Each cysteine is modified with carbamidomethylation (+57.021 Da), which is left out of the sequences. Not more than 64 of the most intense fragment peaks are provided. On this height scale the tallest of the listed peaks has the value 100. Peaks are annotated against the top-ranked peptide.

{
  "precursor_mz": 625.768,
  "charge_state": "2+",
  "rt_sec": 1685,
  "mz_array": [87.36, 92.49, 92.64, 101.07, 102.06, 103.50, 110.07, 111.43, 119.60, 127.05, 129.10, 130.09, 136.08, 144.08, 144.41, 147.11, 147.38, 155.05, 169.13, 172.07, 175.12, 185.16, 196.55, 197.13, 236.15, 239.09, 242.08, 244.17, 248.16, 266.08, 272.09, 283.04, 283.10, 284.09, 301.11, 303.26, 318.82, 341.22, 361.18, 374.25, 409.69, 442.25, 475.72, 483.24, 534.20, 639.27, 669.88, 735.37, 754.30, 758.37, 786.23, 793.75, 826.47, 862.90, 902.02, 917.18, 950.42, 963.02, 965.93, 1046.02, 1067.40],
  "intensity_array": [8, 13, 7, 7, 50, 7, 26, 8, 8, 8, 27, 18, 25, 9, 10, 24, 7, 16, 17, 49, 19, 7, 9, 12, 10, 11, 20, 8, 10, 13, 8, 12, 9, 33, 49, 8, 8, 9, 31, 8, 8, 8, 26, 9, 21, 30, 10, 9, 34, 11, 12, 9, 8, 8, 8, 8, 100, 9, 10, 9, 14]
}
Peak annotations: y1 +R = 175.12, y3 +GE = 361.18, y5 +YD = 639.27, y6 +D = 754.30, y8 +PV = 950.42, y8^2+ = 475.72, b2 +NG = 172.07, b3 +E = 301.11, b2-NH3 = 155.05, b3-H2O = 283.10, b3-NH3 = 284.09, a2 = 144.08, int PV-CO = 169.13, int PV = 197.13, imm E = 102.06, imm Y = 136.08
Sequences that fit:
  NGEPVDYDGER | very high, 99%
PTMs: none; Theoretical neutral mass: 1249.5211 Da; Cleavages seen: 6 of 10; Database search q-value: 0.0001; Precursor neutral mass: 1249.521 Da; Residues the ladder does not order: N1-G2, P4-V5, Y7-D8, G9-E10

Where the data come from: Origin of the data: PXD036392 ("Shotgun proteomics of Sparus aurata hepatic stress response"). Sample source (organism): Sparus aurata. The sample: material: liver; trial: overcrowding; time: 54 days. Proteins were subjected to digestion with trypsin. Measurements were performed with Q Exactive as the instrument.